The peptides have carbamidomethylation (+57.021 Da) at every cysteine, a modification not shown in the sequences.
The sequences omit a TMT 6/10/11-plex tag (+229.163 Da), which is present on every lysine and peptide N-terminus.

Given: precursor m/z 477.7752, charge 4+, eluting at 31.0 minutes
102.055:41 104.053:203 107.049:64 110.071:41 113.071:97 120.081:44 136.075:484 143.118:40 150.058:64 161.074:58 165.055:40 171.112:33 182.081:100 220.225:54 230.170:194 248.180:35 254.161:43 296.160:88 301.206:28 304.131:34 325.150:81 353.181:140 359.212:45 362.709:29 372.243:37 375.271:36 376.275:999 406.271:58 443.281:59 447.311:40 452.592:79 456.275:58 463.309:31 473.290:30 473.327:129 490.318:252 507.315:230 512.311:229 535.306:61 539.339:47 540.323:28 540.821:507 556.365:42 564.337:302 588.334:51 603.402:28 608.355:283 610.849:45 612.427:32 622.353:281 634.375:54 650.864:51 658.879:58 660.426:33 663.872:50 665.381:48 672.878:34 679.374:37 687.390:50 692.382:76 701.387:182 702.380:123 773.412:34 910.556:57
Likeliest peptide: AAALVRPDGYTGMK - near certain, 99%
Monoisotopic mass: 1907.0704 Da; Precursor error: +0.7 ppm; Intensity explained: 59%; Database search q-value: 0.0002; Protein's organism: Oceanidesulfovibrio marinus; Order not shown by the fragments: V5-R6, P7-D8
Identified fragments: 104.053 immonium M, 136.075 immonium Y, 230.170 whole tag, 254.161 y2++, 301.206 b1, 372.243 b2, 376.275 y1, 406.271 b6++, 443.281 b3, 507.315 y2, 512.311 b8++, 540.821 b9++, 556.365 b4, 564.337 y3, 622.353 b10++, 663.872 b11-H2O++, 665.381 y4, 672.878 b11++, 692.382 b12-H2O++, 701.387 b12++

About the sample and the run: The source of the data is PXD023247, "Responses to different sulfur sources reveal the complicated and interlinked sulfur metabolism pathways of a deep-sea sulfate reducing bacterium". Taxonomy: Oceanidesulfovibrio marinus. Conditions of this sample: run type: fraction series; strain: CS1; material: cells. Proteins were subjected to digestion with trypsin. Mass spectrometer: Q Exactive Plus. Fragmentation method: HCD.